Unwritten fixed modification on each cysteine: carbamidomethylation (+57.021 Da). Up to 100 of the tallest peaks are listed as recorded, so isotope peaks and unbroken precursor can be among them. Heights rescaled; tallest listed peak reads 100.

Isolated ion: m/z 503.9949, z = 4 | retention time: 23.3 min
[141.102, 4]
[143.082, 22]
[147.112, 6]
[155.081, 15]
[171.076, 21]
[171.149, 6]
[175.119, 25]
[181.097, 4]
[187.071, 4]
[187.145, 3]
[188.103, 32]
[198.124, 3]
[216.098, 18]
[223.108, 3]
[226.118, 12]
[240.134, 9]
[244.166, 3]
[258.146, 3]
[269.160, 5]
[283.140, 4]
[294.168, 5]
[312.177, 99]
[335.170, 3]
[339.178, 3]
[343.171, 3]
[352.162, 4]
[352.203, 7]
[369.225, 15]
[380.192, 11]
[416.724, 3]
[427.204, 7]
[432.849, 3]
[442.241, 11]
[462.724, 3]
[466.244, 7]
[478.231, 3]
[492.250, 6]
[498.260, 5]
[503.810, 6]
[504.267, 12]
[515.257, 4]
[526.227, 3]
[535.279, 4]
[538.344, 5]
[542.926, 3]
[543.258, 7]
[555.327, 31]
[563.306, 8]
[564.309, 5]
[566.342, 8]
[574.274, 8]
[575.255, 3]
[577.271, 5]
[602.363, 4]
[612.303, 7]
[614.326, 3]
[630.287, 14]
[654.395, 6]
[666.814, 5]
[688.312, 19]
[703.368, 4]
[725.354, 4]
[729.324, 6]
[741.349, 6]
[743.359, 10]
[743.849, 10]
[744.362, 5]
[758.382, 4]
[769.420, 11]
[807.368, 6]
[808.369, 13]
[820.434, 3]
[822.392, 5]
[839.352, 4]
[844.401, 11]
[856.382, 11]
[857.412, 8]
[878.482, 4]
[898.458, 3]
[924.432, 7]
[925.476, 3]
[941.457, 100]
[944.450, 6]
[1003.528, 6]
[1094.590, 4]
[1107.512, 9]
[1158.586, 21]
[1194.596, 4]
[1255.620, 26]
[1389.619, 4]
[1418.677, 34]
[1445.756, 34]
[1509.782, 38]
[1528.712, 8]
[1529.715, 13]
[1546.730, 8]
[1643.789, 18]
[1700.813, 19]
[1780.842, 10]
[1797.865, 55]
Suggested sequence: NTPGPQYGEKPGVNFDHR - 99%
Mods: none | Error: +0.2 ppm | Bonds covered: 14 of 17 | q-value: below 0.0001 | Protein: ML-like domain-containing protein (SMACR_02717, A0A8S9A6S0) | Residues: 711-728 | Taxon: Sordaria macrospora | Residues whose order the peaks leave open: N1-T2, G8-E9, G12-V13
Labelled peaks:
941.46 → y8
312.18 → y2
1797.87 → y16
1418.68 → y12
188.10 → a2
1255.62 → y11
175.12 → y1
1700.81 → y15
688.31 → y5
216.10 → b2
1643.79 → y14
155.08 → internal PG
630.29 → internal PGVNFD
1529.72 → y13-NH3
226.12 → internal PQ
844.40 → y7
380.19 → internal PGPQ
1780.84 → y16-NH3
240.13 → internal EK-H2O
574.27 → y4
1528.71 → y13-H2O
1546.73 → y13
924.43 → y8-NH3
543.26 → internal PGPQY
427.20 → y3
577.27 → b6-H2O
822.39 → y14^2
294.17 → y2-H2O
535.28 → y9^2
187.07 → internal GE
283.14 → internal GPQ
515.26 → internal PGVNF
352.16 → b4-H2O
478.23 → internal YGEK
198.12 → internal PQ-CO
258.15 → internal EK
462.72 → y8-NH3^2
Looks chimeric with: RADVLVDENEPPR (3+), giving b3 343.17, y3 369.23, b4 442.24, b5 555.33, b6 654.40, y6 741.35, b7 769.42, y7 856.38, b8 898.46

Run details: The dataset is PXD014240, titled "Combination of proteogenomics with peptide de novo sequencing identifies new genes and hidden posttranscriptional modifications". The sample material stems from Sordaria macrospora. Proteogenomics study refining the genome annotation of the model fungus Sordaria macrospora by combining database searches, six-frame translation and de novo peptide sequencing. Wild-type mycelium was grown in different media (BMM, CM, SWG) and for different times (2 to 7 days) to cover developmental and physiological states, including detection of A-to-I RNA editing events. Recorded for this sample: strain: R19027 (wild type); genotype: wild type; genome: PRJNA391581; material: mycelium; time: 7 days; medium: BMM liquid medium; method: trypsin digestion, pH 8. Proteolysis was carried out with trypsin.